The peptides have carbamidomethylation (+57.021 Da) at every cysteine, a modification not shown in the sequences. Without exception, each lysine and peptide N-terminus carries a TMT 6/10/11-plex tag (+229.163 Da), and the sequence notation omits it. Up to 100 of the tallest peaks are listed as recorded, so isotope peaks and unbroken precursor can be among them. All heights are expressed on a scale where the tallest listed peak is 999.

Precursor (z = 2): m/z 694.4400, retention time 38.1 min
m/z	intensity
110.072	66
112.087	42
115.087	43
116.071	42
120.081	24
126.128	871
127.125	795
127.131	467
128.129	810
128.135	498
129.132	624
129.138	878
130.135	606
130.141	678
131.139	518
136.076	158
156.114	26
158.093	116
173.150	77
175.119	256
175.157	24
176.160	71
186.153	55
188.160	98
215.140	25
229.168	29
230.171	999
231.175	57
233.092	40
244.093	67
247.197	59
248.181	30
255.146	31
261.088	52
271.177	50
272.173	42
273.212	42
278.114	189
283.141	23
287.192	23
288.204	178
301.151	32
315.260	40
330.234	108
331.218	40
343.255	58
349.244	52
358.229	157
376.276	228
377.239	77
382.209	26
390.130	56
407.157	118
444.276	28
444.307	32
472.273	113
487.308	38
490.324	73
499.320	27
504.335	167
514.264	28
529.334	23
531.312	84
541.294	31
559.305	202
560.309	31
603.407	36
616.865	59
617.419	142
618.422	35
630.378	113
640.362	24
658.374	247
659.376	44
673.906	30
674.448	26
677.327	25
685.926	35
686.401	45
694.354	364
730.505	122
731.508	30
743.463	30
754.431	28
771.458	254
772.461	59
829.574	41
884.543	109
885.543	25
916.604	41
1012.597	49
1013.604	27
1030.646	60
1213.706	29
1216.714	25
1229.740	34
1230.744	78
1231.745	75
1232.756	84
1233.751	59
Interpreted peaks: 376.276: y1 +K | 504.335: y2 +Q | 617.419: y3 +L | 730.505: y4 +L | 829.574: y5 +V | 916.604: y6 +S | 1030.646: y7 +N | 358.229: b1 +Q | 472.273: b2 +N | 559.305: b3 +S | 658.374: b4 +V | 771.458: b5 +L | 884.543: b6 +L | 1012.597: b7 +Q | 487.308: y2-NH3 | 541.294: b3-H2O | 640.362: b4-H2O | 754.431: b5-NH3 | 330.234: a1 | 444.276: a2 | 531.312: a3 | 630.378: a4 | 743.463: a5 | 685.926: prec-NH3++ | 283.141: internal NSV-H2O | 301.151: internal NSV | 230.171: intact tag | 126.128: reporter | 127.125: reporter | 127.131: reporter | 128.129: reporter | 128.135: reporter | 129.132: reporter | 129.138: reporter | 130.135: reporter | 130.141: reporter | 131.139: reporter | 231.175: intact tag M+1 | 560.309: b3 M+1 | 618.422: y3 M+1 | 659.376: b4 M+1 | 731.508: y4 M+1 | 772.461: b5 M+1 | 885.543: b6 M+1 | 1013.604: b7 M+1
Top candidate: QNSVLLQK 0.99
PTMs: only the fixed ones | Molecular formula: C56[13C]8H112N14[15N]2O17 | Mass error: +3.9 ppm | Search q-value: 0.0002 | Protein match: Collagen alpha-1(XII) chain (Col12a1, Q60847) | Species: Mus musculus | Neutral mass: 1386.865 Da | Order not shown by the fragments: none

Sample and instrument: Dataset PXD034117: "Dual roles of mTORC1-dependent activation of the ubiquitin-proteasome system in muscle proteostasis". Sampled organism(s): Mus musculus. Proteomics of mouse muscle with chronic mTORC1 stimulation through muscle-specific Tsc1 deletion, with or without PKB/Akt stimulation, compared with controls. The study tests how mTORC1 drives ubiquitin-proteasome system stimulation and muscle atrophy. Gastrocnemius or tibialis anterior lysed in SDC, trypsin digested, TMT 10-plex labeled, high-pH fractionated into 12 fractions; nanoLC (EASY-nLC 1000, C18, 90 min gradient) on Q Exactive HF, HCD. Sample conditions: material: skeletal muscle. Cleavage enzyme: trypsin. The mass spectrometer used for acquisition was Q Exactive HF.